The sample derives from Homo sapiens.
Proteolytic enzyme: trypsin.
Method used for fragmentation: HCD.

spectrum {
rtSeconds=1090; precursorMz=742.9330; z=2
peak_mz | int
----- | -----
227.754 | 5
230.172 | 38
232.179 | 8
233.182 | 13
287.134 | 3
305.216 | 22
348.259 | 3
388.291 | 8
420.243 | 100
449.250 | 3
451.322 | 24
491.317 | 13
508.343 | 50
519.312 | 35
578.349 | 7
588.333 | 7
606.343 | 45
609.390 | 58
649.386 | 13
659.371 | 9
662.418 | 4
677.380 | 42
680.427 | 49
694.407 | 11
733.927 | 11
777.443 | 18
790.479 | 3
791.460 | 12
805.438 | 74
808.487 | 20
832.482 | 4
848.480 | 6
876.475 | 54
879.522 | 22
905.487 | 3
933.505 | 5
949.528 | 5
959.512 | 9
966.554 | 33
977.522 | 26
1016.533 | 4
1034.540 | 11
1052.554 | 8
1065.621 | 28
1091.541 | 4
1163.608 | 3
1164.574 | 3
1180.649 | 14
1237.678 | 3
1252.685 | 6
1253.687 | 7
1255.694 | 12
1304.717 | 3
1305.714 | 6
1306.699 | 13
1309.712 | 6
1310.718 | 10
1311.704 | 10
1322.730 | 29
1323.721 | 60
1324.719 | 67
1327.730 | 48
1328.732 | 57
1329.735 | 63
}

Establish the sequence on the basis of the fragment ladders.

The 2+ precursor ion, m/z 742.9330, has neutral mass 1483.851 Da.

y-ion ladder, read starting at the C-terminus, from H2O plus a proton (19.018):
y1 451.322: +432.304 = K(+304.21)
y2 508.343: +57.021 = G
y3 609.390: +101.047 = T
y4 680.427: +71.037 = A
y5 808.487: +128.060 = Q
y6 879.522: +71.035 = A
y7 966.554: +87.032 = S
y8 1065.621: +99.067 = V
Subtract the last y ion from the whole peptide (MH+): 419.24 = D with the terminal +304.21

The b series goes from the N-terminus, and its starting value is a proton (1.007):
b1 420.243: +419.236 = D with the terminal +304.21
b2 519.312: +99.069 = V
b3 606.343: +87.031 = S
b4 677.380: +71.037 = A
b5 805.438: +128.058 = Q
b6 876.475: +71.037 = A
b7 977.522: +101.047 = T
b8 1034.540: +57.018 = G
Between the last b ion and the whole peptide (MH+ - H2O): 432.31 = K(+304.21)

Spectrum assigned to [TMTpro]-DVSAQATGK[TMTpro] (calc. 1483.849 Da).

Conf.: confident
Peak labels: 287.134 = internal-SAQ | 305.216 = whole tag | 420.243 = b1+ | 451.322 = y1+ | 491.317 = a2+ | 508.343 = y2+ | 519.312 = b2+ | 578.349 = a3+ | 588.333 = b3-H2O+ | 606.343 = b3+ | 609.390 = y3+ | 649.386 = a4+ | 659.371 = b4-H2O+ | 662.418 = y4-H2O+ | 677.380 = b4+ | 680.427 = y4+ | 733.927 = precursor-H2O++ | 777.443 = a5+ | 790.479 = y5-H2O+ | 791.460 = y5-NH3+ | 805.438 = b5+ | 808.487 = y5+ | 848.480 = a6+ | 876.475 = b6+ | 879.522 = y6+ | 949.528 = y7-NH3+ | 959.512 = b7-H2O+ | 966.554 = y7+ | 977.522 = b7+ | 1016.533 = b8-H2O+ | 1034.540 = b8+ | 1065.621 = y8+